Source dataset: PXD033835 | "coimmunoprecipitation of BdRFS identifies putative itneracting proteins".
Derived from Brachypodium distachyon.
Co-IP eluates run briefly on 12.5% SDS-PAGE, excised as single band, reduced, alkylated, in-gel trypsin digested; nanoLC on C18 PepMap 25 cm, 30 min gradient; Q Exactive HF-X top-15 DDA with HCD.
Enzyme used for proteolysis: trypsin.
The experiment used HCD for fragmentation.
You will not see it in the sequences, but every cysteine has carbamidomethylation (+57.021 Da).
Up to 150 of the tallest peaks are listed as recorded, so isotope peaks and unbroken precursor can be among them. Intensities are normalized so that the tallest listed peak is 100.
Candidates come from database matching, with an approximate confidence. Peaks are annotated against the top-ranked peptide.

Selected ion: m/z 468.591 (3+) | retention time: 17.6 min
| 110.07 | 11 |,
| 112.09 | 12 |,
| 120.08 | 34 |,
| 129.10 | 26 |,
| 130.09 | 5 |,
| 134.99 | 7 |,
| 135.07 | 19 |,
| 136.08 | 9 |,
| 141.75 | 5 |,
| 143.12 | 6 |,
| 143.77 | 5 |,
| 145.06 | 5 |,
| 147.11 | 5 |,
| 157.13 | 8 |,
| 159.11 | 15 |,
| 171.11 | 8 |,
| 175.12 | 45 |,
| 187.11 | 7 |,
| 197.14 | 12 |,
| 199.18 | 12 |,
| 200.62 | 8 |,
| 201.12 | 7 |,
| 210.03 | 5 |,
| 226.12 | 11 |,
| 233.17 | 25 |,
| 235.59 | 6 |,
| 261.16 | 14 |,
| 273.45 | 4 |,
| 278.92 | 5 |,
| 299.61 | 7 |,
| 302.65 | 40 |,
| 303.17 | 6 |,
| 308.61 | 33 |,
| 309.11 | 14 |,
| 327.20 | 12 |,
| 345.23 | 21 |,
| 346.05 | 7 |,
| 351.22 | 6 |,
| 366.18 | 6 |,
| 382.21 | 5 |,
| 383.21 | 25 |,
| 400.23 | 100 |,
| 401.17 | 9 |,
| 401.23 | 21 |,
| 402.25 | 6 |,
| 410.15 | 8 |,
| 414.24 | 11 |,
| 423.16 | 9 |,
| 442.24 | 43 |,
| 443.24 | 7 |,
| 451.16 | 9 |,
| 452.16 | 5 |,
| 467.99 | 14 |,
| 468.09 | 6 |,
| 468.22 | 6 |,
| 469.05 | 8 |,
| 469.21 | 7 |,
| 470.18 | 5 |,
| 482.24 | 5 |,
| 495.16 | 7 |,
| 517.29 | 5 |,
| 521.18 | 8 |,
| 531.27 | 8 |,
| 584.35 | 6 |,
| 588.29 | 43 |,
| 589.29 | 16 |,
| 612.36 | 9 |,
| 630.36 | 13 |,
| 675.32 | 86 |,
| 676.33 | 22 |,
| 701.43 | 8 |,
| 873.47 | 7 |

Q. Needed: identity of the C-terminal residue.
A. Residue: arginine (R).

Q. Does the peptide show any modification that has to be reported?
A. None to report.

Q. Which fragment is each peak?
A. 175.12 is y1 | 303.17 is y2 | 400.23 is y3 | 200.62 is y3^2 | 531.27 is y4 | 588.29 is y5 | 675.32 is y6 | 630.36 is b6 | 873.47 is b9 | 383.21 is y3-NH3 | 612.36 is b6-H2O | 112.09 is Imm-R-NH3 | 401.23 is y3+i | 589.29 is y5+i | 676.33 is y6+i

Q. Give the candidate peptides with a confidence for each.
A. MKGLLSVSGMPQR
Estimated probability: 0.99

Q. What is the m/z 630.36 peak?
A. The identity of the m/z 630.36 peak is b6: the first 6 residues (MKGLLS), charge 1+.

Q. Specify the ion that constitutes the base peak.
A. m/z 400.23 is assigned as y3, that is, the last 3 residues (PQR), charge 1+.

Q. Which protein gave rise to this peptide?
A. CobW C-terminal domain-containing protein (LOC100836558, I1IDJ6), residues 377 to 389.

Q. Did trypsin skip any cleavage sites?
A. The enzyme failed to cut after K2, giving a count of 1.